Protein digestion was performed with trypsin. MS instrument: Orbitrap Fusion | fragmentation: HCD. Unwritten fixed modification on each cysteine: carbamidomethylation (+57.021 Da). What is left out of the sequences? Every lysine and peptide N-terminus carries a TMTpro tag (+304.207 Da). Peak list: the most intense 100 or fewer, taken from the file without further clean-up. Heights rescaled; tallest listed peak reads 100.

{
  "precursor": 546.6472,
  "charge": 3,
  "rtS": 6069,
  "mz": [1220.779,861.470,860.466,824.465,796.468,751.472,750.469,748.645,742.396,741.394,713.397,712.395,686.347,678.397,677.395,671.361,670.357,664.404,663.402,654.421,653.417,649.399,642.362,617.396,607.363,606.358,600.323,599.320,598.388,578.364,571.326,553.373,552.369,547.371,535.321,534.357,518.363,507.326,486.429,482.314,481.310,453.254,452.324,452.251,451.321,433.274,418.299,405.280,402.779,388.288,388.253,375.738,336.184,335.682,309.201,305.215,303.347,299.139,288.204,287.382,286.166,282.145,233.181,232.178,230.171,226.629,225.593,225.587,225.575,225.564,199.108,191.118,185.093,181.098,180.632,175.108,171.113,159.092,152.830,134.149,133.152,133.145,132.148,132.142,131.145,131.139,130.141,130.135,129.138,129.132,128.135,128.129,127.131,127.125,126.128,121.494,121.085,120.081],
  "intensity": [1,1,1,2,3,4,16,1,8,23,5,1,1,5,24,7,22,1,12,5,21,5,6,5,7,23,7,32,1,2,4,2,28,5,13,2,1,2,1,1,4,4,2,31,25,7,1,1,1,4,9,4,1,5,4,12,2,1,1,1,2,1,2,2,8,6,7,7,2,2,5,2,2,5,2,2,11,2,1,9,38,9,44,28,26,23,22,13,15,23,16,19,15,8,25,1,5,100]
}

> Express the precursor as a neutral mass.
It comes to 1636.920 Da, via (m/z − 1.00728) × 3.

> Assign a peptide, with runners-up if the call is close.
M[Oxidation]FAAFPTTK
Probability correct: 0.99
Other possibilities: -

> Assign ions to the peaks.
120.081 = imm F | 132.148 = tag reporter | 133.152 = tag reporter | 599.320 = b2 | 452.251 = b1 | 132.142 = tag reporter | 552.369 = y2 | 131.145 = tag reporter | 126.128 = tag reporter | 451.321 = y1 | 677.395 = b4-CH4SO | 131.139 = tag reporter | 129.132 = tag reporter | 741.394 = b4 | 606.358 = b3-CH4SO | 130.141 = tag reporter | 670.357 = b3 | 653.417 = y3 | 128.129 = tag reporter | 128.135 = tag reporter | 750.469 = y4 | 129.138 = tag reporter | 127.131 = tag reporter | 535.321 = b2-CH4SO | 130.135 = tag reporter | 305.215 = tag ion | 171.113 = int. PT-CO | 134.149 = tag reporter | 133.145 = tag reporter | 127.125 = tag reporter | 742.396 = b4 M+1 | 600.323 = b2 M+1 | 671.361 = b3 M+1 | 607.363 = b3-CH4SO M+1 | 642.362 = a3 | 713.397 = a4 | 121.085 = imm F M+1 | 181.098 = int. PT-H2O | 678.397 = b4-CH4SO M+1 | 199.108 = int. PT | 654.421 = y3 M+1 | 453.254 = b1 M+1 | 751.472 = y4 M+1 | 375.738 = y4^2 | 571.326 = a2 | 534.357 = y2-H2O | 452.324 = y1 M+1 | 824.465 = b5-CH4SO | 553.373 = y2 M+1

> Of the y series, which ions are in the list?
y1, y2, y3 and y4.

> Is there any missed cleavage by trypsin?
No, none.

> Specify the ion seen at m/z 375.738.
Peak m/z 375.738 -> y4^2: the last 4 residues (PTTK), charge 2+.